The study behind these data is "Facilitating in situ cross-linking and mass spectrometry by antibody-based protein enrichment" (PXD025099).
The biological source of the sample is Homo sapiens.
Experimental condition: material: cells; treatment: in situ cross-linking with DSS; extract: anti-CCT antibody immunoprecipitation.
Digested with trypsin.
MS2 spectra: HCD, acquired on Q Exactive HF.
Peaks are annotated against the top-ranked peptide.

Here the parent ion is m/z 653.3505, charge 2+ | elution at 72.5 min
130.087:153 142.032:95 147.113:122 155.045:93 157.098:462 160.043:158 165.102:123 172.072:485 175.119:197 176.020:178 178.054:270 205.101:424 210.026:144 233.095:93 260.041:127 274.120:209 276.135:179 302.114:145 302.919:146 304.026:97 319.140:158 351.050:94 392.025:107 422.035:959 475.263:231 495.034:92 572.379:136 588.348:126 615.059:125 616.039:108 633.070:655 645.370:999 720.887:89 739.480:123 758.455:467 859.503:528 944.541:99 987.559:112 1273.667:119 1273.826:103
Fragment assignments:
* 175.119 = y1
* 475.263 = y5
* 588.348 = y6
* 645.370 = y7
* 758.455 = y8
* 859.503 = y9
* 987.559 = y10
* 172.072 = b2
* 319.140 = b3
* 155.045 = b2-17
* 302.114 = b3-17
Rank 1: GNFQTIGLSAAAR 99%
PTMs: none
Molecular formula: C56H92N18O18
Calculated monoisotopic mass: 1304.6837 Da
Mass error: +2.1 ppm
Explained intensity: 38%
Precursor neutral mass: 1304.686 Da
Order taken from the database: G1-N2, S9-A12